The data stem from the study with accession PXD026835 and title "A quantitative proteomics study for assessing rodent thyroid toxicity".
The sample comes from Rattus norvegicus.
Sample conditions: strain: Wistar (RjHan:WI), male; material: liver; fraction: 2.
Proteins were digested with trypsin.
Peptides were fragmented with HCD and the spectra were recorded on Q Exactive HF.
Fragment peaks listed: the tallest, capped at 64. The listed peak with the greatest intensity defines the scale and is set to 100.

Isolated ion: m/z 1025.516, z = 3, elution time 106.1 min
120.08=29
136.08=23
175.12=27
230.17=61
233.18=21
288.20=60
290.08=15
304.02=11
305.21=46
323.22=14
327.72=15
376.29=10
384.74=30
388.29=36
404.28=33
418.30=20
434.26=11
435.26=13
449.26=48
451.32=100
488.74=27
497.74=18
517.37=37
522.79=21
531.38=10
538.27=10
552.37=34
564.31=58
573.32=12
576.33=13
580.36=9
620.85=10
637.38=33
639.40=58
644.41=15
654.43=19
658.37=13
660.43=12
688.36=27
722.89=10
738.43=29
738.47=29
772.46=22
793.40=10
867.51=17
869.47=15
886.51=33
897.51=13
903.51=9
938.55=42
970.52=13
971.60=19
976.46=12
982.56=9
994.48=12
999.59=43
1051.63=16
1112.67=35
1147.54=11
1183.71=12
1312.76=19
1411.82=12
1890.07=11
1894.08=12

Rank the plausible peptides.
[TMTpro]-VIHNEFTLGEEC[Carbamidomethyl]ELETMTGEK[TMTpro] (high)

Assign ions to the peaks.
y1 (451.32), y2 (580.36), y3 (637.38), y4 (738.43), y5 (869.47), y6 (970.52), b1 (404.28), b2 (517.37), b3 (654.43), b3²⁺ (327.72), b4²⁺ (384.74), b5 (897.51), b5²⁺ (449.26), b6²⁺ (522.79), b7²⁺ (573.32), b9²⁺ (658.37), b10²⁺ (722.89), b7-H2O²⁺ (564.31), b8-H2O²⁺ (620.85), a1 (376.29), F immonium (120.08), intact tag (305.21)